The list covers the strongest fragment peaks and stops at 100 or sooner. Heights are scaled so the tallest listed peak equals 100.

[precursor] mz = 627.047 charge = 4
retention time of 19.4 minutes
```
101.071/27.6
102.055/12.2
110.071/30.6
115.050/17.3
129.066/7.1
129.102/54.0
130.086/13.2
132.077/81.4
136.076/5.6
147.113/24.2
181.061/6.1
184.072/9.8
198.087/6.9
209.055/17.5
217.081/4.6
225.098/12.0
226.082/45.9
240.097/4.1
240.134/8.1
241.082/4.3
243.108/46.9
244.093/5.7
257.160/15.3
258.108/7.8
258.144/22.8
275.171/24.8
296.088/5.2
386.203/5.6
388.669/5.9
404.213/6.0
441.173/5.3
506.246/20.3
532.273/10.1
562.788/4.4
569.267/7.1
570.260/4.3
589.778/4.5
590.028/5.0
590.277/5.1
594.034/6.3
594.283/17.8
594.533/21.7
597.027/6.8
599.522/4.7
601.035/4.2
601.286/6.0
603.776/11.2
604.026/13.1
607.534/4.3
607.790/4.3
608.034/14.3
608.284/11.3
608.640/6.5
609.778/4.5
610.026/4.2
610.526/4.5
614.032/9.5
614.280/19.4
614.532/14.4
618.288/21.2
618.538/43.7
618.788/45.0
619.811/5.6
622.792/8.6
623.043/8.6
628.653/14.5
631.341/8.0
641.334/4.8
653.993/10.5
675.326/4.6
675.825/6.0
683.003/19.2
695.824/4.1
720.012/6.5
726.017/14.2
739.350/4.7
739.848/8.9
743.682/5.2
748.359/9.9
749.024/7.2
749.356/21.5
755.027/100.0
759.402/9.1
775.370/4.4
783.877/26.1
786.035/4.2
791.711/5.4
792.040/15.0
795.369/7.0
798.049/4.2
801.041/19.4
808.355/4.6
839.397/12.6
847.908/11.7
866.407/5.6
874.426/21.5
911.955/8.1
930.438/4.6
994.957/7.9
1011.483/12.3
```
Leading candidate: NQSESHKQAQENLHDQVQEQK
Match confidence: firm, 99%
Modified residues: none; Elemental formula: C101H161N35O40; Calculated monoisotopic mass: 2504.1640 Da; From protein: Early endosome antigen 1 (EEA1, Q15075); Species: Homo sapiens; Neutral mass: 2504.159 Da; Order not fixed by the main ion series: N1-Q2, Q10-E11
Fragment ions:
| m/z | ion |
|---|---|
| 101.071 | imm. Q |
| 102.055 | imm. E |
| 110.071 | imm. H |
| 129.102 | y1-H2O |
| 130.086 | y1-NH3 |
| 147.113 | y1 |
| 217.081 | int SE |
| 225.098 | b2-H2O |
| 226.082 | b2-NH3 |
| 240.097 | int QE-H2O |
| 243.108 | b2 |
| 244.093 | int EN |
| 257.160 | y2-H2O |
| 258.108 | int QE |
| 258.144 | y2-NH3 |
| 275.171 | y2 |
| 386.203 | y3-H2O |
| 404.213 | y3 |
| 441.173 | b4-H2O |
| 506.246 | y8++ |
| 532.273 | y4 |
| 562.788 | y9++ |
| 619.811 | y10++ |
| 622.792 | prec-NH3++++ |
| 623.043 | prec-NH3++++ iso1 |
| 631.341 | y5 |
| 653.993 | y16+++ |
| 675.326 | y11-H2O++ |
| 675.825 | y11-H2O++ iso1 |
| 683.003 | y17+++ |
| 726.017 | y18+++ |
| 739.848 | y12-NH3++ |
| 748.359 | y12++ |
| 755.027 | y19+++ |
| 759.402 | y6 |
| 775.370 | y13-NH3++ |
| 783.877 | y13++ |
| 839.397 | y14-NH3++ |
| 847.908 | y14++ |
| 874.426 | y7 |
| 911.955 | y15++ |
| 1011.483 | y8 |

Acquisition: The sample analysed here came from Homo sapiens. Conditions of this sample: method: strong cation exchange fractionation; extract: strong cation exchange peptide fraction; fraction: SCX fraction 5. The protease used was trypsin. Fragment ions were generated by HCD.